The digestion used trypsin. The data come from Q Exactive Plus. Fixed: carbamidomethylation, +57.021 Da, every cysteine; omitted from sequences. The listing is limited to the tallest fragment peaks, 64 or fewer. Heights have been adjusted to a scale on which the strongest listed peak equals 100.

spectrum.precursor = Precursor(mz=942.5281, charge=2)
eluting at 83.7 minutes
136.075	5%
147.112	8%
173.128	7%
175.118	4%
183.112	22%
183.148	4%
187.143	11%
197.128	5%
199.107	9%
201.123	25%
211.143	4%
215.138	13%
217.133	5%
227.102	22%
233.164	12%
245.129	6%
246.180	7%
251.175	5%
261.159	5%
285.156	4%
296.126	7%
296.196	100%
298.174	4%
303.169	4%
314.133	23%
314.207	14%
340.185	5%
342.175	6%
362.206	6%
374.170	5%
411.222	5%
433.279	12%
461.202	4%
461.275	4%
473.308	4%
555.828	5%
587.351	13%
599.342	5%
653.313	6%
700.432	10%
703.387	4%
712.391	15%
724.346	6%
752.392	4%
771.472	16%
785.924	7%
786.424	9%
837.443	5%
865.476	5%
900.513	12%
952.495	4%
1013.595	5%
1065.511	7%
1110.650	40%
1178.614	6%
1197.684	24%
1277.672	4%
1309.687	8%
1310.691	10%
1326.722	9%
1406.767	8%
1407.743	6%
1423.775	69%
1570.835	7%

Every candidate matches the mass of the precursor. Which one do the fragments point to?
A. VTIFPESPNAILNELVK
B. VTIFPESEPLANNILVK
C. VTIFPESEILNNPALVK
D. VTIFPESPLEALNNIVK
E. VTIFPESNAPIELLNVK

Best fit: D

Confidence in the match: very strong
Annotation: {"147.112": "y(1)", "173.128": "a(2)", "183.112": "b(2)-H2O", "183.148": "internal-PL-CO", "187.143": "internal-TI-CO", "197.128": "internal-TI-H2O", "199.107": "internal-PE-CO", "201.123": "b(2)", "211.143": "internal-PL", "215.138": "internal-TI", "217.133": "internal-FP-CO", "227.102": "internal-PE", "233.164": "internal-IF-CO", "245.129": "internal-FP", "246.180": "y(2)", "261.159": "internal-IF", "296.126": "internal-PES-H2O", "296.196": "b(3)-H2O", "298.174": "internal-SPL", "314.133": "internal-PES", "314.207": "b(3)", "340.185": "internal-PLE", "342.175": "internal-LNN", "362.206": "internal-TIF", "374.170": "internal-FPE", "411.222": "internal-PLEA", "433.279": "a(4)", "461.202": "internal-FPES", "461.275": "b(4)", "473.308": "y(4)", "555.828": "y(10)^2", "587.351": "y(5)", "599.342": "y(11)^2", "653.313": "internal-PESPLE", "700.432": "y(6)", "703.387": "y(13)-H2O^2", "712.391": "y(13)^2", "771.472": "y(7)", "785.924": "y(14)^2", "786.424": "y(14)^2 isotope", "900.513": "y(8)", "1013.595": "y(9)", "1110.650": "y(10)", "1197.684": "y(11)", "1309.687": "y(12)-NH3", "1310.691": "y(12)-NH3 isotope", "1326.722": "y(12)", "1423.775": "y(13)", "1570.835": "y(14)"}